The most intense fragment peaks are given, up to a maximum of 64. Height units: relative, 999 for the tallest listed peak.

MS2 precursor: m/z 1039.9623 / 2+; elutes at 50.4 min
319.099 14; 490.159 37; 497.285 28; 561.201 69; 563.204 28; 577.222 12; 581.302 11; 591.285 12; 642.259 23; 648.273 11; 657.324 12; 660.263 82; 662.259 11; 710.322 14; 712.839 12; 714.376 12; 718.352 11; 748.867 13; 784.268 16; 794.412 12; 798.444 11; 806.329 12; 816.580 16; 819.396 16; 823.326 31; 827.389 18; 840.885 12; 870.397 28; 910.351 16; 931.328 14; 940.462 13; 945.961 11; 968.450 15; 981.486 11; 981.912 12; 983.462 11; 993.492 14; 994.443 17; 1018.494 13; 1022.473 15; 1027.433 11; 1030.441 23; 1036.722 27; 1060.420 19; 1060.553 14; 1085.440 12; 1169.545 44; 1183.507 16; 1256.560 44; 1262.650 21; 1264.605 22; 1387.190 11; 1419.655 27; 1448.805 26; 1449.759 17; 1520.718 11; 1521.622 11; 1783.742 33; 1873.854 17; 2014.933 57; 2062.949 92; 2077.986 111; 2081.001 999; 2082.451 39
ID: [+42.0106]-M[+15.9949]ENGAVYSPTTEEDPGPAR
Probability correct: 0.90
Next best: none
Elemental formula: C86H131N23O35S | Monoisotopic mass: 2077.8899 Da | Precursor mass error: +9.7 ppm | Cleavages seen: 8 of 18 | Protein's organism: Homo sapiens | Precursor neutral mass: 2077.910 Da
Interpreted peaks: 497.285 = y5, 870.397 = y8, 1169.545 = y11, 1256.560 = y12, 1419.655 = y13, 710.322 = y13 2+, 319.099 = b2, 490.159 = b4, 561.201 = b5, 660.263 = b6, 823.326 = b7, 910.351 = b8, 642.259 = b6-H2O

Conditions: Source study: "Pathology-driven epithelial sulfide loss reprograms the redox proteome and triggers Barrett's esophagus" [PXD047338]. The sample comes from Homo sapiens. Biopsies lysed in HEN buffer with NBF-Cl; persulfidated proteins enriched (dimedone-based switch) or total proteome after methanol/chloroform precipitation; trypsin digestion, HLB desalting; nanoLC C18 gradient, timsTOF Pro 2 PASEF DDA; PEAKS Online. Conditions of this sample: material: esophageal biopsy. Proteins were cut into peptides with trypsin. Instrument: timsTOF Pro 2.